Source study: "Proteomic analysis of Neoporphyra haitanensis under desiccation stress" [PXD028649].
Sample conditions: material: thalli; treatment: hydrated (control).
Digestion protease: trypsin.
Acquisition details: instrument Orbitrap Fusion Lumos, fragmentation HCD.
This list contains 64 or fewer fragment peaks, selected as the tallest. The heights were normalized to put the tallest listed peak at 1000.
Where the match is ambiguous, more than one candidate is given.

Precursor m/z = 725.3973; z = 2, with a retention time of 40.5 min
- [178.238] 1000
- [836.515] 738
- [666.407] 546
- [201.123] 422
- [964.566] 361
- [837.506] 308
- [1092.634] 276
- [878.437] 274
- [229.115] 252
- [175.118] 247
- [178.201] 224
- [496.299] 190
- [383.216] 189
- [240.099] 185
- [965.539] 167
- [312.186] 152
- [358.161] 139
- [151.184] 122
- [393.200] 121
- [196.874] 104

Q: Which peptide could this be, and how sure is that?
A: DIEQQGLAVLAHR, secure, 99%

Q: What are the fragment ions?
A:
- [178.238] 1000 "?"
- [836.515] 738 "y8"
- [666.407] 546 "y6"
- [201.123] 422 "a2"
- [964.566] 361 "y9"
- [837.506] 308 "?"
- [1092.634] 276 "y10"
- [878.437] 274 "?"
- [229.115] 252 "b2"
- [175.118] 247 "y1"
- [178.201] 224 "?"
- [496.299] 190 "y4"
- [383.216] 189 "y3"
- [240.099] 185 "?"
- [965.539] 167 "?"
- [312.186] 152 "?"
- [358.161] 139 "b3"
- [151.184] 122 "?"
- [393.200] 121 "?"
- [196.874] 104 "?"

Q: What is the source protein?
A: Uncharacterized protein (I4F81_001442, A0ACC3BLP7, Pyropia yezoensis), residues 604 to 616.

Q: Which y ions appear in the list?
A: y1, y3, y4, y6, y8, y9 and y10.